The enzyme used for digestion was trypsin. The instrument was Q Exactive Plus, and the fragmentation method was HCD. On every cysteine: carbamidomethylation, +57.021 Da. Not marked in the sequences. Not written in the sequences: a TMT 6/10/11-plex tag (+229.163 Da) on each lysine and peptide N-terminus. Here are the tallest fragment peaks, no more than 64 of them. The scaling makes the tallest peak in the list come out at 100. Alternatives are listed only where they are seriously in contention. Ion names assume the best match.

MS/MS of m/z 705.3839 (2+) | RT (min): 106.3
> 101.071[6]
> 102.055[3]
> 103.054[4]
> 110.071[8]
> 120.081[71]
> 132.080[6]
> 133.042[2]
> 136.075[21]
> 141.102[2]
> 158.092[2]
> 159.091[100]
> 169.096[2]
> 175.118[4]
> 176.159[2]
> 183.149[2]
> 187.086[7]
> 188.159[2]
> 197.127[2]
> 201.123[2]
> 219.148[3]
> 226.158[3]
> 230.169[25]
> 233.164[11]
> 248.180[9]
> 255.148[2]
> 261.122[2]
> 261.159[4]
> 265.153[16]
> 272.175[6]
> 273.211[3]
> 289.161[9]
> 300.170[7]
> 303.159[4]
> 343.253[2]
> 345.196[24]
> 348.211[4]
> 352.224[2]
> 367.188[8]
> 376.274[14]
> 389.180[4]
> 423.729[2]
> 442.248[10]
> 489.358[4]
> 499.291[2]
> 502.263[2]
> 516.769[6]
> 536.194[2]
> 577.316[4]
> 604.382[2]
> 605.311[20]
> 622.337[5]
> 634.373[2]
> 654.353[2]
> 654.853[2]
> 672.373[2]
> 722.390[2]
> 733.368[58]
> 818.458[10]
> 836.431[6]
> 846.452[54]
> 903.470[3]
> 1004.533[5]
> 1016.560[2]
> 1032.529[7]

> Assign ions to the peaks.
- y(2) +FV, 265.153
- b(1) +D, 345.196
- b(2) +P, 442.248
- b(3) +Y, 605.311
- b(4) +Q, 733.368
- b(5) +L, 846.452
- b(6) +W, 1032.529
- a(3), 577.316
- a(5), 818.458
- a(6), 1004.533
- internal LF-CO, 233.164
- internal PY, 261.122
- internal LF, 261.159
- internal LW-CO, 272.175
- internal LW, 300.170
- internal PYQ, 389.180
- internal PYQL, 502.263
- immonium Q, 101.071
- immonium F, 120.081
- immonium Y, 136.075
- immonium W, 159.091
- cleaved tag, 230.169

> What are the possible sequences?
DPYQLWLFV, probability 99%

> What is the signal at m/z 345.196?
What appears at m/z 345.196 is b(1), namely the first residue (D), charge 1+.